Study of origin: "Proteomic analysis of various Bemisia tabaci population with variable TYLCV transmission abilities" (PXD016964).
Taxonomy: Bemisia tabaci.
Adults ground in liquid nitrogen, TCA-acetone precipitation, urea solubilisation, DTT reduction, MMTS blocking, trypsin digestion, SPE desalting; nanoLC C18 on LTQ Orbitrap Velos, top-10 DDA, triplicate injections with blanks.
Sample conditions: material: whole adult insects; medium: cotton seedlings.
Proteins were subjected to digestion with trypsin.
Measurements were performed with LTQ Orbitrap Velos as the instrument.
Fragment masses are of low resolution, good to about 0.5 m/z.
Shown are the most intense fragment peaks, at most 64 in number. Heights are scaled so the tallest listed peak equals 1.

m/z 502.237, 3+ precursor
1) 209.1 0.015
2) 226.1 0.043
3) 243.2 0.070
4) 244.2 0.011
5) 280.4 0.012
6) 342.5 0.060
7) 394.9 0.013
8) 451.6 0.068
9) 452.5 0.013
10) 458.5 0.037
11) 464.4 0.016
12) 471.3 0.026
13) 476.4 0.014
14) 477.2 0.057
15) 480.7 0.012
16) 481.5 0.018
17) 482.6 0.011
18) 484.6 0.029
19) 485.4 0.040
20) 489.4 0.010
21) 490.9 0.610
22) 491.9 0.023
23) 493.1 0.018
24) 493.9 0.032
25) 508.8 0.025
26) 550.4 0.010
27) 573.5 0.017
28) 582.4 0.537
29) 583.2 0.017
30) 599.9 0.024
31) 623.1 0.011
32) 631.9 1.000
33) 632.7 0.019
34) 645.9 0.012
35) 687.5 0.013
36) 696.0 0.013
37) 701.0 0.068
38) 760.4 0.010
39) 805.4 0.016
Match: NQVFDIM(+15.99)SNHQR
Reliability: 99%
PTMs: oxidation on M7
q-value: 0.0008
Measured neutral mass: 1503.689 Da
Residues the ladder does not order: N1-Q2, I6-R12
What each peak is: 451.6 (y7 2+), 508.8 (y8 2+), 582.4 (y9 2+), 631.9 (y10 2+), 243.2 (b2), 226.1 (b2-NH3), 471.3 (b4-H2O)